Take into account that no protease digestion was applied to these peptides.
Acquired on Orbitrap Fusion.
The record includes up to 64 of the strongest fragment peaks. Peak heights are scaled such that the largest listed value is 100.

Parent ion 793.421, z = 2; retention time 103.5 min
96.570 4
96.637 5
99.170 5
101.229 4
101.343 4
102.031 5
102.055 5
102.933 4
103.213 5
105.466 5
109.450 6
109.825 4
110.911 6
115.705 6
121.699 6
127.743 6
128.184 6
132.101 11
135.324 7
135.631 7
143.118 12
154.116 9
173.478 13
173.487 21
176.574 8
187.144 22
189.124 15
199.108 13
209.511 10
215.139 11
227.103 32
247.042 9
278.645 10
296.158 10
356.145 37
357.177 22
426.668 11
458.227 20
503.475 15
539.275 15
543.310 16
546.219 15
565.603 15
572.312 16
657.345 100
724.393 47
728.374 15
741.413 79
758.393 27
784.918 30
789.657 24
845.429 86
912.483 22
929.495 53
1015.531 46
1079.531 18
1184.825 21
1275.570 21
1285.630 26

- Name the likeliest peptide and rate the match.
  TLNELGISTPEELGL (very high)

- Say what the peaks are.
  y1 132.101
y2 189.124
y6 657.345
y7 758.393
y8 845.429
y10 1015.531
b2 215.139
b4 458.227
b7 741.413
b9 929.495
b7-NH3 724.393
a2 187.144
internal TP 199.108
internal PE 227.103
internal PEE 356.145
internal LNE 357.177
imm E 102.055

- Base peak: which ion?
  m/z 657.345 is labelled y6, which refers to the last 6 residues (PEELGL), charge 1+.